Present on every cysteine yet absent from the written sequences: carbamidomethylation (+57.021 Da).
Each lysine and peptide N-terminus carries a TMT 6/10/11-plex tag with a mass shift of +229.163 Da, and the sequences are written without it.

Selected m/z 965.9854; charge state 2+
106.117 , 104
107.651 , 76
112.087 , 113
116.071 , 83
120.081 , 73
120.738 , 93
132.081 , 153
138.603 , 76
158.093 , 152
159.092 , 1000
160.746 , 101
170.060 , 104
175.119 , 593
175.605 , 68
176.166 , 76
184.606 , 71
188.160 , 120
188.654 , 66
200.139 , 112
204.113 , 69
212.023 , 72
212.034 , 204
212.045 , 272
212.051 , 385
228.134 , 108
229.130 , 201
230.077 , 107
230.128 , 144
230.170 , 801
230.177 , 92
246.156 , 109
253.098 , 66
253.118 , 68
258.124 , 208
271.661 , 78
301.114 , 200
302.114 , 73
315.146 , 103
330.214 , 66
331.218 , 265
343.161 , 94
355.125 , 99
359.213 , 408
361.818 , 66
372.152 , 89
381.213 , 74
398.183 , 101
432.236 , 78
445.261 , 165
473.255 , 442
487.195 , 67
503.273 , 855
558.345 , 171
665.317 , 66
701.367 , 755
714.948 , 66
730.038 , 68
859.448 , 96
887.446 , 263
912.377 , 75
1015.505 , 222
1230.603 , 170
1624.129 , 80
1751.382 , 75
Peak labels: 175.119 (y1 +R); 246.156 (y2 +A); 432.236 (y3 +W); 503.273 (y4 +A); 1230.603 (y10); 359.213 (b1 +E); 473.255 (b2 +N); 701.367 (b4 +LD); 887.446 (b5 +W); 1015.505 (b6 +Q); 158.093 (y1-NH3); 229.130 (y2-NH3); 331.218 (a1); 445.261 (a2); 558.345 (a3); 859.448 (a5); 200.139 (int. NL-CO); 228.134 (int. NL); 230.077 (int. ND); 230.128 (int. AW-CO); 258.124 (int. AW); 301.114 (int. AND); 302.114 (int. DW); 315.146 (int. WQ); 343.161 (int. NLD); 372.152 (int. ANDA); 487.195 (int. NDAW); 112.087 (immonium R-NH3); 159.092 (immonium W); 230.170 (whole tag)
Peptide matches: {"ENLDWQLANDAWAR": "near certain"}
Monoisotopic mass: 1929.9536 Da
Precursor mass error: +1.4 ppm
Bonds covered: 9 of 13
Neutral mass: 1929.956 Da
Residues whose order the peaks leave open: L3-D4, L7-D10

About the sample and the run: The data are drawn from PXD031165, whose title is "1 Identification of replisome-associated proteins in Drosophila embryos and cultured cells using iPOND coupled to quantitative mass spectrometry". Sample origin: Drosophila melanogaster. Recorded for this sample: material: whole embryos; time: 3-5 h after egg laying (post-MZT); extract: iPOND streptavidin pull-down of EdU-labelled nascent chromatin; multiplexed conditions: EdU pulse and thymidine chase replicates. Proteolytic enzyme: trypsin. Fragmentation type: HCD.